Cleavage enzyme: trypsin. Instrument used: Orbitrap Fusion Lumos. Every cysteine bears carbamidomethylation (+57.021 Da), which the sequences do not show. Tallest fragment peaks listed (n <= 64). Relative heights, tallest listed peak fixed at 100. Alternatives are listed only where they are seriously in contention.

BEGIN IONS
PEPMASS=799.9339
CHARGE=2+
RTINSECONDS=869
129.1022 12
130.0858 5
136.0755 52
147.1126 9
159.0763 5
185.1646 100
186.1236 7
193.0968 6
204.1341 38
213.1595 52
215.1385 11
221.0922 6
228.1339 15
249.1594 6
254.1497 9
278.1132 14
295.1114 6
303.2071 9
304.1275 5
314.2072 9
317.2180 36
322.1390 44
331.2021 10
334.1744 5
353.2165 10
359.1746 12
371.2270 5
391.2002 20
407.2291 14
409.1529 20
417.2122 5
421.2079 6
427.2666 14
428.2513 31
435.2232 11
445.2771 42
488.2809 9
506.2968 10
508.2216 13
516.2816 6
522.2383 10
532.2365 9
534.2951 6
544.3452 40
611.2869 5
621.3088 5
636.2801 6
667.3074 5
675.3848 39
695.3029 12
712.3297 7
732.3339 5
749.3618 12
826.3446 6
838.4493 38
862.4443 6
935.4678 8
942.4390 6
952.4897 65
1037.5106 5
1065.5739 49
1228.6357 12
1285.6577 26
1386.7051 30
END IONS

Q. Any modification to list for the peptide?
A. No, none to report.

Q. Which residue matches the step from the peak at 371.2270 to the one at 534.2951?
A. Spacing 163.0681 -> tyrosine (Y), residue mass 163.0633.

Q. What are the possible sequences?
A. VLTGYLNYMVQLGK, 99%

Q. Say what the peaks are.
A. a2 = 185.1646; y8 = 952.4897; b2 = 213.1595; Y immonium = 136.0755; y9 = 1065.5739; internal-TGY = 322.1390; y4 = 445.2771; y5 = 544.3452; y6 = 675.3848; y2 = 204.1341; y7 = 838.4493; y3 = 317.2180; y4-NH3 = 428.2513; y12 = 1386.7051; y11 = 1285.6577; internal-YLN = 391.2002; internal-NYM = 409.1529; internal-LN = 228.1339; internal-NY = 278.1132; y4-H2O = 427.2666; internal-NYMV = 508.2216; y10 = 1228.6357; y1-H2O = 129.1022; internal-MVQ = 359.1746; internal-LTGY = 435.2232; internal-LT = 215.1385; b4-H2O = 353.2165; a5 = 506.2968; internal-LNYM = 522.2383; y1 = 147.1126; b3 = 314.2072; y8-NH3 = 935.4678; y2-H2O = 186.1236; b5 = 534.2951; internal-GY-CO = 193.0968; internal-YM = 295.1114; internal-GY = 221.0922; b5-H2O = 516.2816; b4 = 371.2270; b9-H2O = 1037.5106; internal-TG = 159.0763; internal-GYL = 334.1744; internal-TGY-H2O = 304.1275; y1-NH3 = 130.0858

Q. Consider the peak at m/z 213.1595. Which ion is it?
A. m/z 213.1595 is labelled b2, which refers to the first 2 residues (VL), charge 1+.

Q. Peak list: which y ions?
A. y1, y2, y3, y4, y5, y6, y7, y8, y9, y10, y11 and y12.

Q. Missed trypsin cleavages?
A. None were missed.

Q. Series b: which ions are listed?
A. b2, b3, b4 and b5.